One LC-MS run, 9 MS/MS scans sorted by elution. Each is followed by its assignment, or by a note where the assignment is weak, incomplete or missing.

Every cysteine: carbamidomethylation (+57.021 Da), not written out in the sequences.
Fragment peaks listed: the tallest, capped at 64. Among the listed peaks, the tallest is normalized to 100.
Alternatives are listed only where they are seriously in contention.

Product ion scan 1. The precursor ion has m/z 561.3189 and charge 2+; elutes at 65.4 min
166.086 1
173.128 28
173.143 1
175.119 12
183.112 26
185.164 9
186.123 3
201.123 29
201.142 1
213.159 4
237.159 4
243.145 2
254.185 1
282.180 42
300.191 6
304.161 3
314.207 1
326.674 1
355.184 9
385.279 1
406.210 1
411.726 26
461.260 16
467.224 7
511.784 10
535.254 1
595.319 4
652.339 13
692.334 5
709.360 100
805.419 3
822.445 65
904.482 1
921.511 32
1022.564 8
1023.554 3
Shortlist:
1. SIVLNEYKR (90%)
Explained intensity: 87%; Backbone bonds with an ion: 5 of 8; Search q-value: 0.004; Measured neutral mass: 1120.623 Da
Peak assignments:
mz,ion
173.128,a2+
175.119,y1+
183.112,b2-H2O+
185.164,int. IV-CO
201.123,b2+
213.159,int. IV
282.180,b3-H2O+
300.191,b3+
355.184,y5++
411.726,y6++
461.260,y7++
595.319,y4+
692.334,y5-NH3+
709.360,y5+
805.419,y6-NH3+
822.445,y6+
904.482,y7-NH3+
921.511,y7+

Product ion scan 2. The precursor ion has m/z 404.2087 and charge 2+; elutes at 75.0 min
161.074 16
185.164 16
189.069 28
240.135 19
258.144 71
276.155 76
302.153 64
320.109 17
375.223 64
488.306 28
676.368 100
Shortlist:
1. MGMLVEK (90%)
Explained intensity: 93%; Backbone bonds with an ion: 5 of 6; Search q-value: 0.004; Measured neutral mass: 806.403 Da
Peak assignments:
mz,ion
161.074,a2+
189.069,b2+
258.144,y2-H2O+
276.155,y2+
302.153,int. GML
320.109,b3+
375.223,y3+
488.306,y4+
676.368,y6+

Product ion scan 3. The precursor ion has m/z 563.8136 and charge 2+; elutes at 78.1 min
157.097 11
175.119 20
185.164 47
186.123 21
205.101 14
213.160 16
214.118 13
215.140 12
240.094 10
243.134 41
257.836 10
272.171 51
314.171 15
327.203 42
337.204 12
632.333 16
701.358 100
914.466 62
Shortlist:
1. IVNVGSVGEPR (85%)
Explained intensity: 74%; Backbone bonds with an ion: 5 of 10; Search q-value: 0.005; Measured neutral mass: 1125.613 Da
Peak assignments:
mz,ion
157.097,int. VG
175.119,y1+
185.164,a2+
186.123,int. VN-CO
213.160,b2+
214.118,int. VN
272.171,y2+
327.203,b3+
701.358,y7+
914.466,y9+

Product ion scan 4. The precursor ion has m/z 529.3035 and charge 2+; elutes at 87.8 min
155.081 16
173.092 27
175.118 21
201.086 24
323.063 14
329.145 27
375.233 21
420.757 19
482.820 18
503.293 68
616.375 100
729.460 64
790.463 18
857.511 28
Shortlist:
1. AEQLLQTVR (99%)
Explained intensity: 82%; Backbone bonds with an ion: 6 of 8; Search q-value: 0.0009; Measured neutral mass: 1056.592 Da
Peak assignments:
mz,ion
173.092,a2+
175.118,y1+
201.086,b2+
329.145,b3+
375.233,y3+
503.293,y4+
616.375,y5+
729.460,y6+
857.511,y7+

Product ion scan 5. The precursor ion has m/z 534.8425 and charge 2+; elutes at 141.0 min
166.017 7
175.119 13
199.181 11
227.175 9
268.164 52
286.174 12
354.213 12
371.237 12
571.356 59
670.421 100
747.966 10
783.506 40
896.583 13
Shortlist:
1. ATLIVSIPVR (99%)
Explained intensity: 95%; Backbone bonds with an ion: 6 of 9; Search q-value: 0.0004; Measured neutral mass: 1067.670 Da
Peak assignments:
mz,ion
175.119,y1+
199.181,int. LI-CO
227.175,int. LI
268.164,b3-H2O+
286.174,b3+
354.213,y3-NH3+
371.237,y3+
571.356,y5+
670.421,y6+
783.506,y7+
896.583,y8+

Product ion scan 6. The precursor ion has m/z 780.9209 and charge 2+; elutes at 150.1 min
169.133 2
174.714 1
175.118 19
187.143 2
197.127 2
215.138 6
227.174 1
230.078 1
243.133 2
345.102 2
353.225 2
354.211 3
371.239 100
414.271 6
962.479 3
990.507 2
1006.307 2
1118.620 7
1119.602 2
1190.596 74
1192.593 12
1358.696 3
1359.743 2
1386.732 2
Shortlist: none found
Measured neutral mass: 1559.827 Da

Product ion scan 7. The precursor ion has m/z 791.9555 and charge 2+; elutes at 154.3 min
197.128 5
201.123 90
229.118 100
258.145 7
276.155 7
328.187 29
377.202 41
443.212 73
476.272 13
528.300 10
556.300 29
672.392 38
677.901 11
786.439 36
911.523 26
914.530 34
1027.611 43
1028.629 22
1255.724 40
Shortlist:
1. DLVDIIKNPVVTEK (99%)
Explained intensity: 97%; Backbone bonds with an ion: 10 of 13; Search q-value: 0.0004; Measured neutral mass: 1581.896 Da
Peak assignments:
mz,ion
197.128,int. PV
201.123,a2+
229.118,b2+
258.145,y2-H2O+
276.155,y2+
328.187,b3+
377.202,y3+
443.212,b4+
476.272,y4+
528.300,a5+
556.300,b5+
672.392,y6+
677.901,y12++
786.439,y7+
911.523,b8+
914.530,y8+
1027.611,y9+
1255.724,y11+

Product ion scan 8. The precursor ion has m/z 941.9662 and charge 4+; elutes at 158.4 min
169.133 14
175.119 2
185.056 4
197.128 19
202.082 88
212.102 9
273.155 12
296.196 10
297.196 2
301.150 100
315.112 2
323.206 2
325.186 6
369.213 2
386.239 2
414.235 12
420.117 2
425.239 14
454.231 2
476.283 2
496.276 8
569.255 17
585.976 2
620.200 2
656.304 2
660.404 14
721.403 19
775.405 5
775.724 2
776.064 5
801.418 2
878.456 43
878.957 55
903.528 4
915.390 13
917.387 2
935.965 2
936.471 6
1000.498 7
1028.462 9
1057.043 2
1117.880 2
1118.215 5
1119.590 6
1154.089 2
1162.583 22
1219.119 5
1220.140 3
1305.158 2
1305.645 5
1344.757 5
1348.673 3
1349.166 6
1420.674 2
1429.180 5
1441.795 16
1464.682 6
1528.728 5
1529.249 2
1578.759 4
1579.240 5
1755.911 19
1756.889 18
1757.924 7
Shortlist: no confident match
Measured neutral mass: 3763.836 Da

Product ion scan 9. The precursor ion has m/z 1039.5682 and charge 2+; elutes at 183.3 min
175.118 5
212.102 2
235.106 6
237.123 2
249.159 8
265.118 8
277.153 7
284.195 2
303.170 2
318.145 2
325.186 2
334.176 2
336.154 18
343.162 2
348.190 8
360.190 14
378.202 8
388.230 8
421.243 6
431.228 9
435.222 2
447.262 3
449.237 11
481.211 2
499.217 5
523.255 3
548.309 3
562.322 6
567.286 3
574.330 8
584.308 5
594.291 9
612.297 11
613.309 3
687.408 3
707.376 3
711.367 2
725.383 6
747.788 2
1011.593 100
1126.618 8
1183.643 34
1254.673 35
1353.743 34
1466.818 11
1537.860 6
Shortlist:
1. YITYAIVAGDPNIISVNVR (99%)
Explained intensity: 90%; Backbone bonds with an ion: 13 of 18; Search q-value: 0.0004; Measured neutral mass: 2077.122 Da
Peak assignments:
mz,ion
175.118,y1+
212.102,int. PN
235.106,int. YA
237.123,int. TY-CO
249.159,a2+
265.118,int. TY
277.153,b2+
284.195,int. AIV
318.145,int. TYA-H2O
325.186,int. PNI
336.154,int. TYA
343.162,int. VAGD
348.190,int. YAI
360.190,b3-H2O+
378.202,b3+
388.230,y3+
447.262,int. YAIV
449.237,int. ITYA
523.255,b4-H2O+
574.330,y5+
584.308,a5+
594.291,b5-H2O+
612.297,b5+
687.408,y6+
707.376,b6-H2O+
725.383,b6+
1011.593,y9+
1126.618,y10+
1183.643,y11+
1254.673,y12+
1353.743,y13+
1466.818,y14+
1537.860,y15+

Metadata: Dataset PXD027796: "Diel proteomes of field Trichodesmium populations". Hand-picked colonies rinsed in filtered seawater, collected on 0.2 µm filters and flash frozen; SDS protein extraction, tube-gel trypsin digestion; 4 h C18 nanoLC gradient on a Q Exactive HF, MS1 m/z 380-1280, data-dependent acquisition. Enzyme used for proteolysis: trypsin. The measurements were made on Q Exactive HF.